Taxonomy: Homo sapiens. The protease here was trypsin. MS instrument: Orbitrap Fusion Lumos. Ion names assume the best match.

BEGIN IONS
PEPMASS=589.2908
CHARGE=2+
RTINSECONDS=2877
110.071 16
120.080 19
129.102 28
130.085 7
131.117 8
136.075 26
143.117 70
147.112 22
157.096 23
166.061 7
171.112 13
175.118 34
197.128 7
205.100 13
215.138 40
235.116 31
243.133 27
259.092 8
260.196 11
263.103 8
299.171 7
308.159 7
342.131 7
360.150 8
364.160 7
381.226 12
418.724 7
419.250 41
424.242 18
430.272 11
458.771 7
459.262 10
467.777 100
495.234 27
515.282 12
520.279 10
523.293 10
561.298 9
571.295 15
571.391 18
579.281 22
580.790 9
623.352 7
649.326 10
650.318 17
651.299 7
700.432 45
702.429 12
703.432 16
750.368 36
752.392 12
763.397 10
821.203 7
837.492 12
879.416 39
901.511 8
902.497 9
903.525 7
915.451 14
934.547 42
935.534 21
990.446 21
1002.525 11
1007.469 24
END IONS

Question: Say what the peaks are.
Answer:
y1-H2O	129.102
y1-NH3	130.085
a2	143.117
y1	147.112
b2	171.112
y2	260.196
b3	299.171
y8-H2O 2+	495.234
y4	520.279
y5	649.326
y6	750.368
y7	879.416
y8-NH3	990.446
y8	1007.469

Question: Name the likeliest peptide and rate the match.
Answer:
1) GIQETEEMLK, firm
Probable second peptide in the scan: LEPHEGLLLR, charge 2, m/z 588.84; its peaks: y1 175.118, b2 243.133, y5 571.391, y6 700.432, y7 837.492, y8 934.547